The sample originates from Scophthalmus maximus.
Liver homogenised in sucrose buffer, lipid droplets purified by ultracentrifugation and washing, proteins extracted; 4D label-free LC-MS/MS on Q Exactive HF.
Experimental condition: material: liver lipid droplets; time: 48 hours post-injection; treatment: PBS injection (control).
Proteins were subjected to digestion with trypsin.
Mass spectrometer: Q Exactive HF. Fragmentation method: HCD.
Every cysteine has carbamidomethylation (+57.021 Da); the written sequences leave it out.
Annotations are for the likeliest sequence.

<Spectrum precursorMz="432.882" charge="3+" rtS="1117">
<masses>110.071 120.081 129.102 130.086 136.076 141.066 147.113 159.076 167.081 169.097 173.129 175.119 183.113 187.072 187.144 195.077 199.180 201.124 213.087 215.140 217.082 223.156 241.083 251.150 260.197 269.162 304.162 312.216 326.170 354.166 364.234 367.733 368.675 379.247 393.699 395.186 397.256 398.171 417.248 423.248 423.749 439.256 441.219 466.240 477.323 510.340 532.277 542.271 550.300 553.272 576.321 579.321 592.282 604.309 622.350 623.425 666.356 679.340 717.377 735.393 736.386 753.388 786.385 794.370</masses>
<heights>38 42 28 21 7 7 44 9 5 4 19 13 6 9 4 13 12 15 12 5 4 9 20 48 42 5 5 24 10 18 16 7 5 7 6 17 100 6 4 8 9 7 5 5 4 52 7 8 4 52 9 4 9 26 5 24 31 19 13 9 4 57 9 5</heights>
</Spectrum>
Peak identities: 175.119 = y1 | 304.162 = y2 | 441.219 = y3 | 542.271 = y4 | 786.385 = y6 | 393.699 = y6++ | 592.282 = y10++ | 395.186 = y10+++ | 110.071 = imm H | 120.081 = imm F
Rank 1: IPADNPFTHER
Assignment confidence: probable, 90%
Modified residues: none
Calculated monoisotopic mass: 1295.6258 Da
Intensity explained: 14%
Backbone bonds with an ion: 6 of 10